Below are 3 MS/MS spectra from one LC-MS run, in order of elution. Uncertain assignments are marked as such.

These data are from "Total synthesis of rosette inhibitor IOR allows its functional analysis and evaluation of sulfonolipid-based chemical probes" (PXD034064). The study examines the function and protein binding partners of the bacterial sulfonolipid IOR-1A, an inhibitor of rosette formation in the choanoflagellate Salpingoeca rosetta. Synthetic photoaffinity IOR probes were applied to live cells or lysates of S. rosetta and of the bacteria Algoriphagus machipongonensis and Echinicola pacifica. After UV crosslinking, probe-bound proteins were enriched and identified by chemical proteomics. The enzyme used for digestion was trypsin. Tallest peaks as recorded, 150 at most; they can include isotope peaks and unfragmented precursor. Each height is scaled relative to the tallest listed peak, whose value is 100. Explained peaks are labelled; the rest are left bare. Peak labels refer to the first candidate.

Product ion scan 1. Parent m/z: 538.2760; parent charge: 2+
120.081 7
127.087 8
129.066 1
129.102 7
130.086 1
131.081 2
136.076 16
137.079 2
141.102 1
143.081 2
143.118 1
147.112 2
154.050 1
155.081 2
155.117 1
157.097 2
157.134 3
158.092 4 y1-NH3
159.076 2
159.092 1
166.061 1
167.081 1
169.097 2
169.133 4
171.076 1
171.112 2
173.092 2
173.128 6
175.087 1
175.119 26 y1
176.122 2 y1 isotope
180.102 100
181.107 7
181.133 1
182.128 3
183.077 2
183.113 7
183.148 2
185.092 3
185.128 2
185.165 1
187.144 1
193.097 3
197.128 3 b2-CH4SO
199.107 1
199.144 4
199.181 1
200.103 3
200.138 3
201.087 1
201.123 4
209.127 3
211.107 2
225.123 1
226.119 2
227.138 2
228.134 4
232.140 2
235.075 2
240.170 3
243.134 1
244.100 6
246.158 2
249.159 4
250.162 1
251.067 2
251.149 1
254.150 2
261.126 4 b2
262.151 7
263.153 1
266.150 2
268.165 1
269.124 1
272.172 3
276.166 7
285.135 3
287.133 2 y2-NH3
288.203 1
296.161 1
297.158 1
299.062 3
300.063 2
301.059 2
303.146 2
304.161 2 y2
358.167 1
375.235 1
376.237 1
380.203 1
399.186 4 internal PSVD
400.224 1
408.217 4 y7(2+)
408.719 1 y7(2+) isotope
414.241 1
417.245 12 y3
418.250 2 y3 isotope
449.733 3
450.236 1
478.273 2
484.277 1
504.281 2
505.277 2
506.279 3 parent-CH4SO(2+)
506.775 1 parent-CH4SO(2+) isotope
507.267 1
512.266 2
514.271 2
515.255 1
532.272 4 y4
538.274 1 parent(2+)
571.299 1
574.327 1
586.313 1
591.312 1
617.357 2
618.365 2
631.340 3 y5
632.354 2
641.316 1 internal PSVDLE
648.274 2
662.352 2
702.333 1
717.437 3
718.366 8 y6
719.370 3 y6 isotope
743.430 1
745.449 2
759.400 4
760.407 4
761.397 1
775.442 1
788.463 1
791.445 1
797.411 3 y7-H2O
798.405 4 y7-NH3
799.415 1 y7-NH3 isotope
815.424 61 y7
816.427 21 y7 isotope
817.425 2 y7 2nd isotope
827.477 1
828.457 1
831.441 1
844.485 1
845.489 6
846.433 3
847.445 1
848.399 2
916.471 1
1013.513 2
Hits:
- LM(+15.99)PSVDLER (99%)
Taxon: Salpingoeca rosetta | Order not fixed by the main ion series: L1-M2

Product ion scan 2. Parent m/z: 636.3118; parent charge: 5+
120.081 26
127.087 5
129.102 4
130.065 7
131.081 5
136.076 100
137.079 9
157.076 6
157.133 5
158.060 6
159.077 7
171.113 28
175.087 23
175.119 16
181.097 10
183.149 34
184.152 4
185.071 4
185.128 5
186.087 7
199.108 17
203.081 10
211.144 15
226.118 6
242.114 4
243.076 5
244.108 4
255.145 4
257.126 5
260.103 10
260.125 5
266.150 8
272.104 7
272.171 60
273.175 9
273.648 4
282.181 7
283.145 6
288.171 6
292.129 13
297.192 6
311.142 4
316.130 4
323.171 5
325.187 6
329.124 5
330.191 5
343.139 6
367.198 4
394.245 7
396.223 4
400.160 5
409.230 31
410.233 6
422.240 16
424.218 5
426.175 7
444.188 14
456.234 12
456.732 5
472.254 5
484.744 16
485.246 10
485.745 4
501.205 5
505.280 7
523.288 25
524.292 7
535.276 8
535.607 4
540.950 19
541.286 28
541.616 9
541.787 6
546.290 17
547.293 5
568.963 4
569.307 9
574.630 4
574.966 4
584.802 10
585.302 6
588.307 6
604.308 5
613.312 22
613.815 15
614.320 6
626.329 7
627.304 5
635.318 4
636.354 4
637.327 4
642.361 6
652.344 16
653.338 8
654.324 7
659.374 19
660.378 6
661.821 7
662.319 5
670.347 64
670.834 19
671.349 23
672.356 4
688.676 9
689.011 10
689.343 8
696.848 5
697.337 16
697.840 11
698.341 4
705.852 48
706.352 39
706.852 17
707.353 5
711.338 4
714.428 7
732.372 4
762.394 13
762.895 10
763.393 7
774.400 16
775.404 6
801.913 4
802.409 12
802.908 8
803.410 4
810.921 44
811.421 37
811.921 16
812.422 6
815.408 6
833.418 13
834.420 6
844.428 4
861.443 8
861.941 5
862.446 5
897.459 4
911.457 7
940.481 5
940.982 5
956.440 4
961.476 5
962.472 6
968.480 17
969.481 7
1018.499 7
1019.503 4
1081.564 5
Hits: not identified

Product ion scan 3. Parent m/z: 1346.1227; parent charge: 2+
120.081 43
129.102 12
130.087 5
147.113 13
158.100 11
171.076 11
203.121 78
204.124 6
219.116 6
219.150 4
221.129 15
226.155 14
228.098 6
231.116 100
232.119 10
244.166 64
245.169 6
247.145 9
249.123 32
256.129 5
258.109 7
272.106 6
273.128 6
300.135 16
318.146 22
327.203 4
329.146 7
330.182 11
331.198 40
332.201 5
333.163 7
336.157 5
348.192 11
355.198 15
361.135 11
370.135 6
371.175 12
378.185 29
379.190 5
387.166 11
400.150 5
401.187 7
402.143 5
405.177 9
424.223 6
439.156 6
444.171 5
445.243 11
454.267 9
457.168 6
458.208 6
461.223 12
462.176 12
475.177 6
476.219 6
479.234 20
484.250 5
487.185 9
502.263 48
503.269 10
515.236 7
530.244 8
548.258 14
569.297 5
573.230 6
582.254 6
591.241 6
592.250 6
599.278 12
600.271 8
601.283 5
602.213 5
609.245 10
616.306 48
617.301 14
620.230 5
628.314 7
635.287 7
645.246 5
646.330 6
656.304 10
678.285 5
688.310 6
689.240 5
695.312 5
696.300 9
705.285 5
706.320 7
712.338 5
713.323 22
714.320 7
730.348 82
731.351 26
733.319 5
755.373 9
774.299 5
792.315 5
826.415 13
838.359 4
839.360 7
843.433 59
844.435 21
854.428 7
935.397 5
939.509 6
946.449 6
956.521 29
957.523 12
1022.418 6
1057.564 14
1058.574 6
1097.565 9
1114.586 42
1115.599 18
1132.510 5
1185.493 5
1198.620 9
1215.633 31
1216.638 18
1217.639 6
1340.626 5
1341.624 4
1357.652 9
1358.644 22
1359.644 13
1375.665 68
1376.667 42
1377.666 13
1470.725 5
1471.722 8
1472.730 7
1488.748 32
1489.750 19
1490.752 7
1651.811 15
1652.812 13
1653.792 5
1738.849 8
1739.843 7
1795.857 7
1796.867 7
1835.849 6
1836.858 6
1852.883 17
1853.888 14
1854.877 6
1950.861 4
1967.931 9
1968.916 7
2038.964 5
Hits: not identified